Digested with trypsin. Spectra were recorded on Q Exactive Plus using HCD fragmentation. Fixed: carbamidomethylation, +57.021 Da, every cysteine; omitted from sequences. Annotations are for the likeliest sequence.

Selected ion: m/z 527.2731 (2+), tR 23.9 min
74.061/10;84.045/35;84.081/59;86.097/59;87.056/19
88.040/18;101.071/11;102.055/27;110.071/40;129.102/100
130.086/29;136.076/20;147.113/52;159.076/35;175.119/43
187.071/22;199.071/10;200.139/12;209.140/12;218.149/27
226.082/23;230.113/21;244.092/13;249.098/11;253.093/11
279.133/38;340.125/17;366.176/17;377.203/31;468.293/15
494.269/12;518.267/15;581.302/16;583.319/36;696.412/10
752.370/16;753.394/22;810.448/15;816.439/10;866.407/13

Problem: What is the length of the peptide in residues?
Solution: Residues: 9.

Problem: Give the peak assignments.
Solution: 84.045 is Imm-E-H2O, 84.081 is Imm-K-NH3, 86.097 is Imm-L/I, 87.056 is Imm-N, 88.040 is Imm-D, 102.055 is a(1), 110.071 is Imm-H, 129.102 is y(1)-H2O, 130.086 is y(1)-NH3, 147.113 is y(1), 200.139 is y(2)-H2O, 218.149 is y(2), 226.082 is b(2)-H2O, 244.092 is b(2), 340.125 is b(3)-H2O, 366.176 is internal IDH, 468.293 is y(4), 518.267 is precursor-H2O++, 583.319 is y(5), 810.448 is y(7)

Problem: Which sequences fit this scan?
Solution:
1. ENNIDHIAK, 0.90
Likely also present: DANGNSFATR [z=2] - 175.119 is y(1), 187.071 is b(2), 494.269 is y(4), 581.302 is y(5), 752.370 is y(7), 866.407 is y(8)